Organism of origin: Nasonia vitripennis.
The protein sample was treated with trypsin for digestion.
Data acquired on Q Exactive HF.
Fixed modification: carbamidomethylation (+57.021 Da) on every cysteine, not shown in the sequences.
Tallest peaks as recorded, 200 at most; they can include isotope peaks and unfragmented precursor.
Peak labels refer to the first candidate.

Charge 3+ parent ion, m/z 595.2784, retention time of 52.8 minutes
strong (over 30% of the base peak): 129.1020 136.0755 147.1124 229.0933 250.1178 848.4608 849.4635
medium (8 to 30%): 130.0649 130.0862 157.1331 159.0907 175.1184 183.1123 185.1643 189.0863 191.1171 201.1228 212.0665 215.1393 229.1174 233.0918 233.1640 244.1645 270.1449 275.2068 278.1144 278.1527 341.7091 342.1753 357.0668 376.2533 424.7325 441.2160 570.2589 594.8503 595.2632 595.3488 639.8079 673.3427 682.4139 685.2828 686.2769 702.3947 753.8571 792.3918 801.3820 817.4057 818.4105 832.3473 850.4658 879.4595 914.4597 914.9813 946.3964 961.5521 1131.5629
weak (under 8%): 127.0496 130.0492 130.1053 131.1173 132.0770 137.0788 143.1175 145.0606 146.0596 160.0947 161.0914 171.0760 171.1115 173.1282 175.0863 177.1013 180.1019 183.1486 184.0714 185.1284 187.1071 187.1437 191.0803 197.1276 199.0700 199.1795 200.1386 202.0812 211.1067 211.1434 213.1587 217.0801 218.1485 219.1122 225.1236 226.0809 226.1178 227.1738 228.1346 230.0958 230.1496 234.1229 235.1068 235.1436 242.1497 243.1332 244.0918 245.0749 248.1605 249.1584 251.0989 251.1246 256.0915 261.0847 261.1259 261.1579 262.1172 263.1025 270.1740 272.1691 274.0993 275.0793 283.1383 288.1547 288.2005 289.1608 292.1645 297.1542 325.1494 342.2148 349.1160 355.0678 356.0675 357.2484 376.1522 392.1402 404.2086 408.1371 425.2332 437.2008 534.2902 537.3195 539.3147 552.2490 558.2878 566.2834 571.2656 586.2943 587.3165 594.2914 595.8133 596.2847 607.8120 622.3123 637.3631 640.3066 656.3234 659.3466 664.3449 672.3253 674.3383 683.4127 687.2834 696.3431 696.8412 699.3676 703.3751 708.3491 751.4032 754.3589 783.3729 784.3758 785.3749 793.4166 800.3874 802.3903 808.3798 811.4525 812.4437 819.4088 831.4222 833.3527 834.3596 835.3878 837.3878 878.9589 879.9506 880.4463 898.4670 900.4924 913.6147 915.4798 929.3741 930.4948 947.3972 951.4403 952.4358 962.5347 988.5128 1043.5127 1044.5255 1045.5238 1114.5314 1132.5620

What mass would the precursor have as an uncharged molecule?
M = (m/z − 1.00728) × 3 = 1782.813 Da.

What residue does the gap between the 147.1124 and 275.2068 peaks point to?
Measured gap 128.0944 versus residue mass 128.0950: a match to lysine (K).

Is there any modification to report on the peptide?
Yes: oxidation on M5.

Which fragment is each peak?
129.1020 y1-18, 130.0862 y1-17, 136.0755 imm(Y), 137.0788 imm(Y) iso1, 147.1124 y1, 250.1178 a2, 261.0847 b2-17, 261.1579 y4-18(2+), 275.2068 y2, 278.1144 b2, 349.1160 internal M[Oxidation]SN, 376.1522 internal DIM[Oxidation], 376.2533 y3, 539.3147 y4, 566.2834 y9(2+), 639.8079 y10(2+), 640.3066 y10(2+) iso1, 664.3449 y11-64(2+), 696.3431 y11(2+), 696.8412 y11(2+) iso1, 753.8571 y12(2+), 754.3589 y12(2+) iso1, 800.3874 y6-17, 817.4057 y6, 818.4105 y6 iso1, 819.4088 y6 iso2, 835.3878 y13(2+), 930.4948 y7, 1044.5255 y8, 1045.5238 y8 iso1, 1114.5314 y9-17, 1131.5629 y9, 1132.5620 y9 iso1

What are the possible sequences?
NYDIM[Oxidation]SNIDYYTKK - confident, 99%
Probably co-isolated: YKLESSENFDEYMK (3+, m/z 594.94): 278.1527 y2, 292.1645 b2, 441.2160 y3, 534.2902 b4, 570.2589 y4, 685.2828 y5, 708.3491 b6, 832.3473 y6, 946.3964 y7, 951.4403 b8